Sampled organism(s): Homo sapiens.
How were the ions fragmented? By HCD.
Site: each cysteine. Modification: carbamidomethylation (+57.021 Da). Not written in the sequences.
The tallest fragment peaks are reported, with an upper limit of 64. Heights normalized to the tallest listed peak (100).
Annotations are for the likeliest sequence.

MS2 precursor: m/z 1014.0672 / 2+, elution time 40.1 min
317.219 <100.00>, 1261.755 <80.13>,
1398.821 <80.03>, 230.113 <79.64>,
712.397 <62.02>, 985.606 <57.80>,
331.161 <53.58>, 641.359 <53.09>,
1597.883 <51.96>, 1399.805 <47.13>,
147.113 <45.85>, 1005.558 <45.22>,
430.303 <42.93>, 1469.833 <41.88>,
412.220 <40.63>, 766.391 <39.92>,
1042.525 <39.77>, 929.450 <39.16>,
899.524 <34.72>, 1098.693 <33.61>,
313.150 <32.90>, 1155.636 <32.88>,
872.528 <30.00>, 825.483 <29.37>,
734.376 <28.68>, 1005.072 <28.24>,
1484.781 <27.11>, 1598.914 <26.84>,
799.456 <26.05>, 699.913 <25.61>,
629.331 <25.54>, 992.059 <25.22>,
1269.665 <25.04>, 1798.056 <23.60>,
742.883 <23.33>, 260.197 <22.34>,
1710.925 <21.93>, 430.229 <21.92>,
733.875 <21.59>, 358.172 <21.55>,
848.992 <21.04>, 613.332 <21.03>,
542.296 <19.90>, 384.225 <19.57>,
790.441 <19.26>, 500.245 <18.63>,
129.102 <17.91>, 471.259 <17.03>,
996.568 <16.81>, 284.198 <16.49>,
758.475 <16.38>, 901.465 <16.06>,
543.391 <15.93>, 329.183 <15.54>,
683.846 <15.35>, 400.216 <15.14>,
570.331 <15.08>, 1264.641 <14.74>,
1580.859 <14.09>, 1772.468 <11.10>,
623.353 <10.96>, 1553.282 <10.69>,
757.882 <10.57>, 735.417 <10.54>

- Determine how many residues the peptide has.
  Length: 19 residues.

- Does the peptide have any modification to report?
  No modifications to list.

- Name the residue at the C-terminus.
  Lysine (K)

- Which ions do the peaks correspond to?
  y(1) at 147.113, y(2) at 260.197, y(3) at 317.219, y(4) at 430.303, y(5) at 543.391, y(8) at 758.475, y(9) at 872.528, y(10) at 985.606, y(11) at 1098.693, y(12) at 1261.755, y(13) at 1398.821, y(13)^2 at 699.913, y(14) at 1469.833, y(14)^2 at 735.417, y(15) at 1597.883, y(15)^2 at 799.456, y(16)^2 at 848.992, y(17) at 1798.056, y(17)^2 at 899.524, b(2) at 230.113, b(3) at 331.161, b(4) at 430.229, b(6) at 629.331, b(7) at 766.391, b(8) at 929.450, b(9) at 1042.525, b(10) at 1155.636, b(11) at 1269.665, b(14)^2 at 742.883, b(16) at 1710.925, y(1)-18 at 129.102, y(15)-17 at 1580.859, y(15)-18^2 at 790.441, b(3)-18 at 313.150, b(4)-18 at 412.220, b(13)-17^2 at 683.846, b(14)-18^2 at 733.875, b(14)-17^2 at 734.376, parent-18^2 at 1005.072, parent-17^2 at 1005.558, LLG internal at 284.198, QTV internal at 329.183

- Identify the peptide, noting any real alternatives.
  TQTVQAHYILNGGTLLGLK, probability 0.99

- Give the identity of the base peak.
  m/z 317.219, ion y(3), the last 3 residues (GLK), charge 1+.